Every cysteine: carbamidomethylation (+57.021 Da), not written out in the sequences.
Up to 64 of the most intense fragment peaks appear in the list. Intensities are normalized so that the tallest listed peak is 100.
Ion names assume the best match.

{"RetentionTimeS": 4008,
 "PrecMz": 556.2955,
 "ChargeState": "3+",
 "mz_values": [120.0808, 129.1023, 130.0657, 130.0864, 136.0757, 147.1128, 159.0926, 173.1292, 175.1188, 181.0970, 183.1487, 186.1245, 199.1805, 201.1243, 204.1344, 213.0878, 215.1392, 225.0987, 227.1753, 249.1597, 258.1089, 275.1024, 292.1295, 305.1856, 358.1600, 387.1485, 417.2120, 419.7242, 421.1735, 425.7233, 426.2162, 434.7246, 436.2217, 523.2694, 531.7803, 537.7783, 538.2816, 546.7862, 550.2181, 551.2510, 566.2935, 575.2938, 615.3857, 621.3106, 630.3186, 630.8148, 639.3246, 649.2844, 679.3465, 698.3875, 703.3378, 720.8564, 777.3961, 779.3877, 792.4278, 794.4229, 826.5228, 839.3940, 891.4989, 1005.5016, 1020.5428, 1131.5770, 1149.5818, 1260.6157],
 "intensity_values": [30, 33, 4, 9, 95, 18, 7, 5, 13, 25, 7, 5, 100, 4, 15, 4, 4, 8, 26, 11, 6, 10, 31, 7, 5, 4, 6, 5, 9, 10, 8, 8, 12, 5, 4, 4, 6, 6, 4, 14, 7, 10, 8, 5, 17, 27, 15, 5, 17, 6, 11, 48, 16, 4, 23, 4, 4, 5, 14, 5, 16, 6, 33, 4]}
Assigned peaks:
147.1128  y1 +K
204.1344  y2 +G
305.1856  y3 +T
436.2217  y4 +M
551.2510  y5 +D
679.3465  y6 +K
792.4278  y7 +L
891.4989  y8 +V
1020.5428  y9 +E
1149.5818  y10 +E
575.2938  y10 2+
639.3246  y11 2+ +Q
720.8564  y12 2+ +Y
777.3961  y13 2+ +L
227.1753  b2 +LL
129.1023  y1-H2O
130.0864  y1-NH3
186.1245  y2-H2O
1131.5770  y10-H2O
566.2935  y10-H2O 2+
1260.6157  y11-NH3
630.8148  y11-NH3 2+
630.3186  b5-NH3
199.1805  a2
258.1089  internal-QE
292.1295  internal-YQ
358.1600  internal-EEV
387.1485  internal-QEE
421.1735  internal-YQE
550.2181  internal-YQEE
136.0757  immonium Y
Peptide call: LLYQEEVLKDMTGK
Match confidence: 99%
Alternative assignments: none close
Modifications: none
Error: -0.1 ppm
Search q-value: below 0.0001
Precursor neutral mass: 1665.865 Da

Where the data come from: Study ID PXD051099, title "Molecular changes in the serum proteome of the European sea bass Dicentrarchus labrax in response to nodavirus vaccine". Sample species: Dicentrarchus labrax. Recorded for this sample: material: blood serum. Enzyme: trypsin. Instrument = Orbitrap Exploris 480.